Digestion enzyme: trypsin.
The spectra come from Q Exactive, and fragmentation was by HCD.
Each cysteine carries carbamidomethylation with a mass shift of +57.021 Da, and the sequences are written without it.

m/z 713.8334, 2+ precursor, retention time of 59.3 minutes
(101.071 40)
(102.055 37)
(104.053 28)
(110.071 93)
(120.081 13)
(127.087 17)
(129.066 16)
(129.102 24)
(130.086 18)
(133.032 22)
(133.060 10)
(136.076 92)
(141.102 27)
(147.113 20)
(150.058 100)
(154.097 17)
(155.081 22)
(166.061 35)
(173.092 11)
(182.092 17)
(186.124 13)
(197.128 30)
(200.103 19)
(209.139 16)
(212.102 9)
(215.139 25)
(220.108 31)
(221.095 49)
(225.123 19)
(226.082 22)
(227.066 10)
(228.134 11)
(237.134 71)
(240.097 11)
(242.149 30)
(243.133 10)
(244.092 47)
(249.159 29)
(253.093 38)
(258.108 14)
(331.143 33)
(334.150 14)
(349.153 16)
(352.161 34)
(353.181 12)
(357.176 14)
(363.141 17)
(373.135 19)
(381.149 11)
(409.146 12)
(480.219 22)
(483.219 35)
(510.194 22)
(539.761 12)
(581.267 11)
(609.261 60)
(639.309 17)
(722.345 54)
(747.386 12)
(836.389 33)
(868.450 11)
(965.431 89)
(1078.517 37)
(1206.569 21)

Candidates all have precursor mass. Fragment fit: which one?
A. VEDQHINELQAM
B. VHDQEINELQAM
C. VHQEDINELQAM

B (VHDQEINELQAM). How many b and y ions match? 12 for A, 15 for B and 13 for C.

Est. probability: 0.99
Fragment ions:
101.07,imm. Q
102.06,imm. E
104.05,imm. M
110.07,imm. H
150.06,y1
200.10,internal-QA
209.14,a2
215.14,internal-EI-CO
221.10,y2
225.12,internal-EI-H2O
228.13,internal-IN
237.13,b2
240.10,internal-QE-H2O
242.15,internal-LQ
243.13,internal-EI
244.09,internal-DQ
253.09,internal-HD
258.11,internal-QE
331.14,y3-H2O
334.15,b3-H2O
349.15,y3
352.16,b3
357.18,internal-EIN
373.14,internal-DQE
381.15,internal-HDQ
480.22,b4
483.22,b8++
510.19,internal-HDQE
539.76,b9++
581.27,a5
609.26,b5
639.31,b11++
722.35,b6
836.39,b7
965.43,b8
1078.52,b9
1206.57,b10